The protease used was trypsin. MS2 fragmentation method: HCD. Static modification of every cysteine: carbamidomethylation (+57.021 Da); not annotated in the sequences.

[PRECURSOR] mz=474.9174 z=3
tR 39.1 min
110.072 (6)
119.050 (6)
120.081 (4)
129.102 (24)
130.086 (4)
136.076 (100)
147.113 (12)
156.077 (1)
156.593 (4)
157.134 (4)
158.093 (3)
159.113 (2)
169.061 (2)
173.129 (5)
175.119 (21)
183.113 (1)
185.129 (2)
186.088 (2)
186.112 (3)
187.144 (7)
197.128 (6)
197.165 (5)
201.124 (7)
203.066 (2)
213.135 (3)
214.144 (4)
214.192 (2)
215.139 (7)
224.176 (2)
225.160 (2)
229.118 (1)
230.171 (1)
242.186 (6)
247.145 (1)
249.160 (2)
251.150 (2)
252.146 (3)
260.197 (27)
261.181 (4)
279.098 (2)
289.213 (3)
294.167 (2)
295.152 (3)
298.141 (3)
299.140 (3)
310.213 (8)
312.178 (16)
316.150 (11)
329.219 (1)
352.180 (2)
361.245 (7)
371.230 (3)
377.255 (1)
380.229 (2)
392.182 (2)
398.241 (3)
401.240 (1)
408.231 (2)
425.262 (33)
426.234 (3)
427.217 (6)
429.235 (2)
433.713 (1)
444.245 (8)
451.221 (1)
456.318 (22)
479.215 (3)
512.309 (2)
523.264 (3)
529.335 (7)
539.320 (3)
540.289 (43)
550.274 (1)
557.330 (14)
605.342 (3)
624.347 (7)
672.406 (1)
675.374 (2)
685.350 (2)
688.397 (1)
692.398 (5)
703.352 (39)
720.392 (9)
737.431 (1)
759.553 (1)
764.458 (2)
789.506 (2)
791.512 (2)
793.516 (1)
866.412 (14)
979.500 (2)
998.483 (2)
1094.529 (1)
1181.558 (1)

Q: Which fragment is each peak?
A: 175.119 = y1 | 312.178 = y2 | 156.593 = y2(2+) | 425.262 = y3 | 213.135 = y3(2+) | 540.289 = y4 | 703.352 = y5 | 352.180 = y5(2+) | 866.412 = y6 | 433.713 = y6(2+) | 979.500 = y7 | 1094.529 = y8 | 1181.558 = y9 | 242.186 = b2 | 329.219 = b3 | 444.245 = b4 | 557.330 = b5 | 720.392 = b6 | 998.483 = b8 | 158.093 = y1-NH3 | 294.167 = y2-H2O | 295.152 = y2-NH3 | 523.264 = y4-NH3 | 224.176 = b2-H2O | 225.160 = b2-NH3 | 426.234 = b4-H2O | 427.217 = b4-NH3 | 539.320 = b5-H2O | 214.192 = a2 | 529.335 = a5 | 692.398 = a6 | 173.129 = internal LS-CO | 183.113 = internal LS-H2O | 201.124 = internal LS | 203.066 = internal SD | 229.118 = internal DL | 251.150 = internal IH | 279.098 = internal YD | 298.141 = internal LSD-H2O | 316.150 = internal LSD | 392.182 = internal DLY | 429.235 = internal LSDL | 479.215 = internal SDLY | 110.072 = immonium H | 136.076 = immonium Y

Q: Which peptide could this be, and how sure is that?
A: KLSDLYYDIHR
Estimated confidence: 0.99